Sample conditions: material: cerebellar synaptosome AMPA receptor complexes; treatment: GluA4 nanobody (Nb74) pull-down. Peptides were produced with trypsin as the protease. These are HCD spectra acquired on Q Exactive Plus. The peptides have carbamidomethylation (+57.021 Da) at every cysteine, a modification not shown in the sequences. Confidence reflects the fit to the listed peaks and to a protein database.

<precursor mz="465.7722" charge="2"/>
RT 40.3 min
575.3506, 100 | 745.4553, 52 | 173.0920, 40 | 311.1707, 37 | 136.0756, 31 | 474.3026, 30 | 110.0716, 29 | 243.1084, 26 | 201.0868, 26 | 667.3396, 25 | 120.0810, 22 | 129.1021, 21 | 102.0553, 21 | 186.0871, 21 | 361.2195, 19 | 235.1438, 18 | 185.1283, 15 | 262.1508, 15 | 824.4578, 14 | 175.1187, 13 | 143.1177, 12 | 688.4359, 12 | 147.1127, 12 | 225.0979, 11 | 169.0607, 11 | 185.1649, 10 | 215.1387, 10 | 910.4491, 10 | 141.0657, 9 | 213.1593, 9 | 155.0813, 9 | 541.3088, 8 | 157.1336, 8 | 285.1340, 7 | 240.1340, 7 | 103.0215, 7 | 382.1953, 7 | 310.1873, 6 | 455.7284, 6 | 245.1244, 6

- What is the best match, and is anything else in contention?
  1. ANGLTLVSR | very strong

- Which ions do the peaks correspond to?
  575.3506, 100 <y5> | 745.4553, 52 <y7> | 173.0920, 40 <?> | 311.1707, 37 <?> | 136.0756, 31 <?> | 474.3026, 30 <y4> | 110.0716, 29 <?> | 243.1084, 26 <b3> | 201.0868, 26 <?> | 667.3396, 25 <?> | 120.0810, 22 <?> | 129.1021, 21 <?> | 102.0553, 21 <?> | 186.0871, 21 <b2> | 361.2195, 19 <y3> | 235.1438, 18 <?> | 185.1283, 15 <?> | 262.1508, 15 <y2> | 824.4578, 14 <?> | 175.1187, 13 <y1> | 143.1177, 12 <?> | 688.4359, 12 <y6> | 147.1127, 12 <?> | 225.0979, 11 <b3-H2O> | 169.0607, 11 <b2-NH3> | 185.1649, 10 <internal LV-CO> | 215.1387, 10 <internal LT> | 910.4491, 10 <?> | 141.0657, 9 <?> | 213.1593, 9 <internal LV> | 155.0813, 9 <?> | 541.3088, 8 <?> | 157.1336, 8 <?> | 285.1340, 7 <?> | 240.1340, 7 <?> | 103.0215, 7 <?> | 382.1953, 7 <?> | 310.1873, 6 <?> | 455.7284, 6 <?> | 245.1244, 6 <y2-NH3>

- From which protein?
  Serine/threonine-protein phosphatase 2A catalytic subunit alpha isoform (PPP2CA, P67776), residues 231 to 239 (other genes whose proteins hold it: 5).

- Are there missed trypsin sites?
  Count: 0.

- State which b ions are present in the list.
  b2 and b3.